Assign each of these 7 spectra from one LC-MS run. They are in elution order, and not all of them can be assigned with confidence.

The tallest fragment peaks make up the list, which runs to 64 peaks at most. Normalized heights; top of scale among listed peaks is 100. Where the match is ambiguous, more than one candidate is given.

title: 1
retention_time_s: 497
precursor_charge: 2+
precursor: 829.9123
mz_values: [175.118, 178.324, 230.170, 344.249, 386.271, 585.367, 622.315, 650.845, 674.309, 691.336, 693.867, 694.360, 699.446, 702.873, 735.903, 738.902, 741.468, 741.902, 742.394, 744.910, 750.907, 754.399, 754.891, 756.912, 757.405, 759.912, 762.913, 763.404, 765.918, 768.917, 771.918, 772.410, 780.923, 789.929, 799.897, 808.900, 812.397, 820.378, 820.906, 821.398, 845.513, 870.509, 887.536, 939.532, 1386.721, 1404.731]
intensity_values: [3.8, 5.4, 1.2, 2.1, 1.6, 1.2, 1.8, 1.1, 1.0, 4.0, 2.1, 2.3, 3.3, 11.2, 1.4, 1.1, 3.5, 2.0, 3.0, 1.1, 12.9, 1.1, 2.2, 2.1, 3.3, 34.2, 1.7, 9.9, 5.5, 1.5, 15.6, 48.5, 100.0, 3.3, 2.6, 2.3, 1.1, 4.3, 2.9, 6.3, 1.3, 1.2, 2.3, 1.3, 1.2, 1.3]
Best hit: (tmt)-RAQRES(ph)SSSVSR
Chance of being right: 90%
Ion assignments: y1 = 175.118, tag ion = 230.170, b1 = 386.271, b3 = 585.367, y6 = 622.315, y7-H3PO4 = 691.336, b11-H3PO4++ = 693.867, b4 = 741.468, precursor-H3PO4++ = 780.923, y8-H3PO4 = 820.378, precursor-H2O++ = 820.906, precursor-NH3++ = 821.398, b5 = 870.509, b6-H3PO4 = 939.532, b11-H3PO4 = 1386.721

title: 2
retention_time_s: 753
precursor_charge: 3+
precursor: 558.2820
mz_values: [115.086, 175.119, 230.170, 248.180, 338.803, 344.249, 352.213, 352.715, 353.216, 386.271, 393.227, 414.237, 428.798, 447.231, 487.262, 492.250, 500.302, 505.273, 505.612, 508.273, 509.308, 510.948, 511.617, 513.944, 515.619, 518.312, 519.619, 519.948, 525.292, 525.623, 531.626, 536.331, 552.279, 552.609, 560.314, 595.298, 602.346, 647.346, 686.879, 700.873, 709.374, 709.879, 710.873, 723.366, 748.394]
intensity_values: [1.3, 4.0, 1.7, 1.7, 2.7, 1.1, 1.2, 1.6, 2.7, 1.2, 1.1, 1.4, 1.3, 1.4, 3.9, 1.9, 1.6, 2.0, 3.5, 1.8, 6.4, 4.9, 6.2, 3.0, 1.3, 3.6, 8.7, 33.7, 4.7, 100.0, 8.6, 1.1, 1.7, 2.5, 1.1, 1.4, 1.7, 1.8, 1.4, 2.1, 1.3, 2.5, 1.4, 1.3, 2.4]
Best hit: (tmt)-RSES(ph)RTSLGSQR
Chance of being right: 95%
Ion assignments: y1 = 175.119, tag ion = 230.170, b1 = 386.271, b5-H3PO4++ = 414.237, y4 = 447.231, y9-H3PO4++ = 487.262, b7-H3PO4++ = 508.273, precursor-H3PO4+++ = 525.623, precursor-H2O+++ = 552.279, precursor-NH3+++ = 552.609, y5 = 560.314, y11-H3PO4++ = 595.298, b3 = 602.346, y6 = 647.346, b11-H3PO4++ = 700.873, y7 = 748.394

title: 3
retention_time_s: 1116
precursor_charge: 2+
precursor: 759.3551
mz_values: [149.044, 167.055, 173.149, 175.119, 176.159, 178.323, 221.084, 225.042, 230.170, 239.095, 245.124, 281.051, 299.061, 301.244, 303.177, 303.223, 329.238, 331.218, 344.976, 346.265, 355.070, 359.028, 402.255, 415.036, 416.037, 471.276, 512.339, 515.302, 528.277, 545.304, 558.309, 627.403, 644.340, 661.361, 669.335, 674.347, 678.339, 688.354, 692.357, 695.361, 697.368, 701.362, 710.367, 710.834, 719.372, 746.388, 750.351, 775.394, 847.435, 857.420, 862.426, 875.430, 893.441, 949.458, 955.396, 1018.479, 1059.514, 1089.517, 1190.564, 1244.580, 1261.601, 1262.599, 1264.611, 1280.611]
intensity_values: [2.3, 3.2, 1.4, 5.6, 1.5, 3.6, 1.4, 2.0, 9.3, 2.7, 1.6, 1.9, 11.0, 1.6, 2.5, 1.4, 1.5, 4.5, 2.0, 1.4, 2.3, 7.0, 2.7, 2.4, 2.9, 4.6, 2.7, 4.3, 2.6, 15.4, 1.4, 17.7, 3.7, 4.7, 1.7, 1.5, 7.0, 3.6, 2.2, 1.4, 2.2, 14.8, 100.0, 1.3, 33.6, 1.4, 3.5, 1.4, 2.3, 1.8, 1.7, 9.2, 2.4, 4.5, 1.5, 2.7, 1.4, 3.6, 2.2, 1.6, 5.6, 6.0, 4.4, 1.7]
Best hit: (tmt)-TAS(ph)SSTEPSVSR
Chance of being right: 99%
Ion assignments: y1 = 175.119, tag ion = 230.170, y2-NH3 = 245.124, a1 = 303.223, b1 = 331.218, b2 = 402.255, b3-H3PO4 = 471.276, y5-NH3 = 528.277, y5 = 545.304, b4-H3PO4 = 558.309, y6 = 674.347, precursor-H3PO4++ = 710.367, b6-H3PO4 = 746.388, precursor-H2O++ = 750.351, y7 = 775.394, y8 = 862.426, b7-H3PO4 = 875.430, y9 = 949.458, b7-H2O = 955.396, y10-H3PO4 = 1018.479, b9-H3PO4 = 1059.514, y11-H3PO4 = 1089.517

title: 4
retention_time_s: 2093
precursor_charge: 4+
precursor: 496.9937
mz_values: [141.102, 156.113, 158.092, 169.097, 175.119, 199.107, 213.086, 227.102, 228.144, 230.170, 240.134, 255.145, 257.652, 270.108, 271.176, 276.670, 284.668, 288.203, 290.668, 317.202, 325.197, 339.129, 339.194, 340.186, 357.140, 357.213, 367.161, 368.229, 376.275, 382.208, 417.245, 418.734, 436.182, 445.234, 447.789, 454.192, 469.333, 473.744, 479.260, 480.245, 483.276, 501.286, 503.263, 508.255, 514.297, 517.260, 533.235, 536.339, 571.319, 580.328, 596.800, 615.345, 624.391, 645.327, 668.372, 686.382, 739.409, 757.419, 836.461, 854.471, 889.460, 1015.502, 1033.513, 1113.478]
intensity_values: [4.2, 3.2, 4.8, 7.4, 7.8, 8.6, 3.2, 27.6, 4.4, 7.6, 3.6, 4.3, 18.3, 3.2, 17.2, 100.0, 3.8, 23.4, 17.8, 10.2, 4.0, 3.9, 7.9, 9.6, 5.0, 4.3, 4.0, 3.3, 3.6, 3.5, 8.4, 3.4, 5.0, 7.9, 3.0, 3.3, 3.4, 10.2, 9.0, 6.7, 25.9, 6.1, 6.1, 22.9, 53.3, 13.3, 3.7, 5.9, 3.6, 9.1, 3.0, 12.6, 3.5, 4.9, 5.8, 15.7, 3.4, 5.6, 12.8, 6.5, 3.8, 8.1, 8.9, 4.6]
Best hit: (tmt)-SPS(ph)PPPDGSPAATPEIR
Chance of being right: 95%
Ion assignments: int(PA-CO) = 141.102, y1-NH3 = 158.092, int(PA) = 169.097, y1 = 175.119, int(TP) = 199.107, int(PD) = 213.086, int(PE) = 227.102, tag ion = 230.170, int(PAA) = 240.134, y4++ = 257.652, int(PDG) = 270.108, y2-NH3 = 271.176, y2 = 288.203, b1 = 317.202, int(PEI) = 340.186, int(PDGS) = 357.140, int(PPDG) = 367.161, y3 = 417.245, y8-H2O++ = 418.734, int(PPDGS) = 454.192, b3-H3PO4 = 483.276, y4 = 514.297, b4-H3PO4 = 580.328, y12-H2O++ = 596.800, y5 = 615.345, y13-H2O++ = 645.327, y6-H2O = 668.372, y6 = 686.382, y7-H2O = 739.409, y7 = 757.419, y8-H2O = 836.461, y8 = 854.471, b7-H3PO4 = 889.460, b9-H3PO4 = 1033.513, b9-H2O = 1113.478

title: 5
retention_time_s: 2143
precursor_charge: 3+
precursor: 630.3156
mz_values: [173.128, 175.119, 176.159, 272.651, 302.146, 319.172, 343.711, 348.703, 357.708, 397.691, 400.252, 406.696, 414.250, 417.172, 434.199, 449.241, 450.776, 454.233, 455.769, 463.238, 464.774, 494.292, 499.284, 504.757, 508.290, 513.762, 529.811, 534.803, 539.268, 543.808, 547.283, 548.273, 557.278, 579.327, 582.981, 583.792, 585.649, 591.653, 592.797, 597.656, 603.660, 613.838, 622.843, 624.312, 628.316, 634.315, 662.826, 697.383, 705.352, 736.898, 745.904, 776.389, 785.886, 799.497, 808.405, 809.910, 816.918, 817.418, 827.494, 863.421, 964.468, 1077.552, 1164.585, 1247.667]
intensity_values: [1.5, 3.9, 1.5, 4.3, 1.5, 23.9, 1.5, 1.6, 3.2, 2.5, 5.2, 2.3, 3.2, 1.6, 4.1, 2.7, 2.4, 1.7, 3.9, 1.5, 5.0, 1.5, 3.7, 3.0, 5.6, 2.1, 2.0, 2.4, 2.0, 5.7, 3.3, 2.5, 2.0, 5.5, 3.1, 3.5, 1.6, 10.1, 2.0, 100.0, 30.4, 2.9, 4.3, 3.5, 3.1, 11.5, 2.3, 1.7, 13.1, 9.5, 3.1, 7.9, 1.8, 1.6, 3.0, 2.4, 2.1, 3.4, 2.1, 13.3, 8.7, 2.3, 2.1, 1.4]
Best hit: (tmt)-S(ph)RTASLTSAASIDGSR
Chance of being right: 60%
Close rivals: (tmt)-SRT(ph)ASLTSAASIDGSR (prob. 25%); (tmt)-SRTAS(ph)LTSAASIDGSR (prob. 15%)
Ion assignments, taking the likeliest candidate: y1 = 175.119, y3-NH3 = 302.146, y3 = 319.172, b5-H3PO4++ = 357.708, b5-H2O++ = 397.691, b5++ = 406.696, b6-H3PO4++ = 414.250, y4-NH3 = 417.172, y4 = 434.199, b6-H2O++ = 454.233, b6++ = 463.238, b7-H3PO4++ = 464.774, b7-H2O++ = 504.757, b8-H3PO4++ = 508.290, b7++ = 513.762, b9-H3PO4++ = 543.808, y5 = 547.283, b8-H2O++ = 548.273, b8++ = 557.278, b10-H3PO4++ = 579.327, b9-H2O++ = 583.792, b9++ = 592.797, precursor-H3PO4+++ = 597.656, b11-H3PO4++ = 622.843, precursor-H2O+++ = 624.312, b10++ = 628.316, y6 = 634.315, b11-H2O++ = 662.826, y7 = 705.352, b13-H3PO4++ = 736.898, y8 = 776.389, b13++ = 785.886, b6-H3PO4 = 827.494, y9 = 863.421, y10 = 964.468, y11 = 1077.552, y12 = 1164.585

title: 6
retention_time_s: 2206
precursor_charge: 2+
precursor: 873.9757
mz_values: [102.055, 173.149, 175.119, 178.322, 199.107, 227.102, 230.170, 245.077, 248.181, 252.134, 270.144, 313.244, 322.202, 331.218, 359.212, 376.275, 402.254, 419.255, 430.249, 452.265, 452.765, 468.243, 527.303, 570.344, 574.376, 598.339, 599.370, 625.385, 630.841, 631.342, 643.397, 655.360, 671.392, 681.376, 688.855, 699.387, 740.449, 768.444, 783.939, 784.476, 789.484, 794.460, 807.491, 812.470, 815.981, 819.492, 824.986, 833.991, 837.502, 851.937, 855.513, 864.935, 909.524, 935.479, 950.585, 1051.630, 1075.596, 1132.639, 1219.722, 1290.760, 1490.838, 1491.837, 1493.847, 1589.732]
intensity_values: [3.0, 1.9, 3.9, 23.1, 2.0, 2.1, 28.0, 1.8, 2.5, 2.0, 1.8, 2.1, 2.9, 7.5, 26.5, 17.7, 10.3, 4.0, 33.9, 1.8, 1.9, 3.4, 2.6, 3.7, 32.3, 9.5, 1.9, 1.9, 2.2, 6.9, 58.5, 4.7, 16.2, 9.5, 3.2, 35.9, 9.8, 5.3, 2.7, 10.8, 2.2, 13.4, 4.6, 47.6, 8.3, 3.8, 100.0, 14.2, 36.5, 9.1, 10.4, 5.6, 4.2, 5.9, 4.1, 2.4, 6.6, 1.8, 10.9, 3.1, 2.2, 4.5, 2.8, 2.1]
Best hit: (tmt)-EAPATLPPS(ph)PTK(tmt)
Chance of being right: 99%
Ion assignments: immonium E = 102.055, int(PT) = 199.107, tag ion = 230.170, int(PAT-H2O) = 252.134, int(PAT) = 270.144, a1 = 331.218, b1 = 359.212, y1 = 376.275, a2 = 402.254, y6-H3PO4++ = 419.255, b2 = 430.249, y6++ = 468.243, b3 = 527.303, a4 = 570.344, y3 = 574.376, b4 = 598.339, y4-H3PO4 = 643.397, a5 = 671.392, b5-H2O = 681.376, b5 = 699.387, y5-H3PO4 = 740.449, a6 = 784.476, b6-H2O = 794.460, b6 = 812.470, precursor-H3PO4++ = 824.986, y6-H3PO4 = 837.502, b7 = 909.524, y6 = 935.479, y7-H3PO4 = 950.585, y8-H3PO4 = 1051.630, b9-H3PO4 = 1075.596, y10-H3PO4 = 1219.722, y11-H3PO4 = 1290.760

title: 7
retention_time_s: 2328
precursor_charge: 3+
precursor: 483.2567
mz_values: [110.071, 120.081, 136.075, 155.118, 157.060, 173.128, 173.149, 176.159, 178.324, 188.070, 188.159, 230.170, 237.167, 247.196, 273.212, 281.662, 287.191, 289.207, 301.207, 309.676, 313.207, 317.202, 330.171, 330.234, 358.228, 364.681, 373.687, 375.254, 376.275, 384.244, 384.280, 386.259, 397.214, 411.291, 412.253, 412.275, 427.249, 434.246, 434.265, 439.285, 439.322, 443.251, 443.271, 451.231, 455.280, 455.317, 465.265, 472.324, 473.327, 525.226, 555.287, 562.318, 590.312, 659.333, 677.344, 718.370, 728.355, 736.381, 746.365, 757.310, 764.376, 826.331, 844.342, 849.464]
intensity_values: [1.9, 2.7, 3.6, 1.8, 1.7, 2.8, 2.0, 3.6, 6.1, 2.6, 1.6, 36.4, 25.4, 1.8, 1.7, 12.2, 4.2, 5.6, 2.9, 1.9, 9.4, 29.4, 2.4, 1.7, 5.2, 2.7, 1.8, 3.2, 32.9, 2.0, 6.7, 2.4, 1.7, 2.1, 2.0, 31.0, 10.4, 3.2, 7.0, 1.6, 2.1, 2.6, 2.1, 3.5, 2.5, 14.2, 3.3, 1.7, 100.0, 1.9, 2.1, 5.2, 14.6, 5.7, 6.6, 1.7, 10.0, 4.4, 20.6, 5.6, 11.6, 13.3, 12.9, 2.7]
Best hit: (tmt)-GAS(ph)YSSIPK(tmt)
Chance of being right: 99%
Ion assignments: immonium Y = 136.075, tag ion = 230.170, y2++ = 237.167, b1 = 287.191, a2 = 330.234, b2 = 358.228, y1 = 376.275, b3-H3PO4 = 427.249, y2-H2O = 455.317, y2 = 473.327, b3 = 525.226, b4-H3PO4 = 590.312, b5-H3PO4 = 677.344, b5-H2O = 757.310, b6-H3PO4 = 764.376, b6-H2O = 844.342

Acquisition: Sample organism: Mus musculus. Sample conditions: strain: C57BL/6J; material: quadriceps muscle; extract: TiO2 phosphopeptide enrichment (acetyl-lysine flow-through); sex: female; mixed groups: young, aged, aged + Corylin, pooled reference. The digesting enzyme was trypsin. Measurements were performed with Orbitrap Fusion Lumos as the instrument.